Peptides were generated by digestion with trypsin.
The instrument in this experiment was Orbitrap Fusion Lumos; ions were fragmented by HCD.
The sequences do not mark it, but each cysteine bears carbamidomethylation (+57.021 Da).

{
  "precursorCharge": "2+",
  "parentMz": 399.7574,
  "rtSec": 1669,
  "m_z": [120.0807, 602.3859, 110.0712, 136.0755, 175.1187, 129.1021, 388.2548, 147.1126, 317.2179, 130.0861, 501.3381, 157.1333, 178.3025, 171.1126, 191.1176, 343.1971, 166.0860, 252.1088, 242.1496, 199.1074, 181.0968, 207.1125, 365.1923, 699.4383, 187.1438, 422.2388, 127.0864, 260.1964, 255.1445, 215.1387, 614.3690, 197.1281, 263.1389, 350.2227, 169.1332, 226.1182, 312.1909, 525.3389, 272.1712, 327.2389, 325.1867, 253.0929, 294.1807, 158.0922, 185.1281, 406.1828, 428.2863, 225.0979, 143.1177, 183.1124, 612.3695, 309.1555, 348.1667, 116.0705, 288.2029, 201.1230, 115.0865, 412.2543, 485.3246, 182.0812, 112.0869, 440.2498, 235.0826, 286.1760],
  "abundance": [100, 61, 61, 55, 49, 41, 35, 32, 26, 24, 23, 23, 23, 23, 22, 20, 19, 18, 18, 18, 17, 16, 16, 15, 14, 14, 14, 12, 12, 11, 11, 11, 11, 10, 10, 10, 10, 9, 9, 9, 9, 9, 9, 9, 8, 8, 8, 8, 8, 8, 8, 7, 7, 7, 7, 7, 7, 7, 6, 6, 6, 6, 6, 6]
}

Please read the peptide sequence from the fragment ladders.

Precursor at m/z 399.7574 and 2+, hence neutral mass 797.500 Da.

Start at 19.018 (water plus a proton) and follow the y series from the C-terminus:
y1 147.1126: +128.0948 = K
y2 260.1964: +113.0838 = L/I
y3 317.2179: +57.0215 = G
y4 388.2548: +71.0369 = A
y5 501.3381: +113.0833 = L/I
y6 602.3859: +101.0478 = T
y7 699.4383: +97.0524 = P
The gap from the last y ion to the whole peptide (MH+) is 99.07, which corresponds to V

Match: VPTLAGIK, calculated mass 797.501 Da. These steps cannot tell L from I.

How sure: 99%
Ions assigned: 147.1126 -> y1+ | 260.1964 -> y2+ | 317.2179 -> y3+ | 388.2548 -> y4+ | 501.3381 -> y5+ | 602.3859 -> y6+ | 699.4383 -> y7+ | 350.2227 -> y7++ | 197.1281 -> b2+ | 129.1021 -> y1-H2O+ | 130.0861 -> y1-NH3+ | 169.1332 -> a2+ | 242.1496 -> LAG internal | 286.1760 -> TLA internal | 294.1807 -> PTL-H2O internal | 312.1909 -> PTL internal | 343.1971 -> TLAG internal | 440.2498 -> PTLAG internal